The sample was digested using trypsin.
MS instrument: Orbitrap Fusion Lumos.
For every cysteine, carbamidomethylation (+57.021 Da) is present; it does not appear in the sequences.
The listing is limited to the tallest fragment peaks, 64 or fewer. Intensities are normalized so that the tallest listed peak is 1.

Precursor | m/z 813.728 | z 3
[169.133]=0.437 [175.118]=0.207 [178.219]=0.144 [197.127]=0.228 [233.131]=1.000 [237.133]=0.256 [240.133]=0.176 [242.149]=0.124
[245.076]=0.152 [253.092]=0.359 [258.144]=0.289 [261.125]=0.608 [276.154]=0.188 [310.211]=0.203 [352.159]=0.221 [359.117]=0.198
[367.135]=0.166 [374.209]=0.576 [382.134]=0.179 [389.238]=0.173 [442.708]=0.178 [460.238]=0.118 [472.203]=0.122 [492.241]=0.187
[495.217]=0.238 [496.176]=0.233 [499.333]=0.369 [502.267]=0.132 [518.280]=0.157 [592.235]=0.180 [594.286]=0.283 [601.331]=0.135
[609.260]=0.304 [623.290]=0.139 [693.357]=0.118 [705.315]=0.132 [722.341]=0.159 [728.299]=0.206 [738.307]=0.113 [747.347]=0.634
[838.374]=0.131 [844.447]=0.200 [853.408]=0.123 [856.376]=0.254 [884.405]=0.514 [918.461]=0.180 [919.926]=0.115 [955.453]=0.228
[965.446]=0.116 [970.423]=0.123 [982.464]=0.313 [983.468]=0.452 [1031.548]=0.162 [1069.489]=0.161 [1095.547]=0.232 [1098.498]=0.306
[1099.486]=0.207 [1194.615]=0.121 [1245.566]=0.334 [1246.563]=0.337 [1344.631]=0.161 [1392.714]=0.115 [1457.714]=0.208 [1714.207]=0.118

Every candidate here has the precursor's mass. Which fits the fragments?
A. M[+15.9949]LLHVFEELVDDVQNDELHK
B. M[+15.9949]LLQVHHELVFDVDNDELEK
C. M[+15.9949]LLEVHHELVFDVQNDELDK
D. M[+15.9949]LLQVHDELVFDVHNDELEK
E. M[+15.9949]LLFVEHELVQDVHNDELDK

D, M[+15.9949]LLQVHDELVFDVHNDELEK. The number of matched b and y ions is 3 for A, 9 for B, 2 for C, 22 for D and 2 for E.

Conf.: high
Ions assigned: 197.127: b(2)-CH4SO+; 233.131: a(2)+; 237.133: int VH; 242.149: int LQ; 245.076: int DE; 253.092: int HD; 258.144: y(2)-H2O+; 261.125: b(2)+; 276.154: y(2)+; 310.211: b(3)-CH4SO+; 352.159: int VHD; 359.117: int NDE; 367.135: int HND; 374.209: b(3)+; 382.134: int HDE; 389.238: y(3)+; 442.708: y(7)++; 472.203: int NDEL; 492.241: y(8)++; 495.217: int HDEL; 496.176: int HNDE; 502.267: b(4)+; 518.280: y(4)+; 601.331: b(5)+; 623.290: y(10)++; 747.347: y(6)+; 853.408: b(7)+; 884.405: y(7)+; 918.461: b(8)-CH4SO+; 919.926: y(15)++; 965.446: b(8)-NH3+; 982.464: b(8)+; 983.468: y(8)+; 1031.548: b(9)-CH4SO+; 1095.547: b(9)+; 1098.498: y(9)+; 1194.615: b(10)+; 1245.566: y(10)+; 1246.563: y(10)+ iso1; 1344.631: y(11)+; 1392.714: b(12)-CH4SO+; 1457.714: y(12)+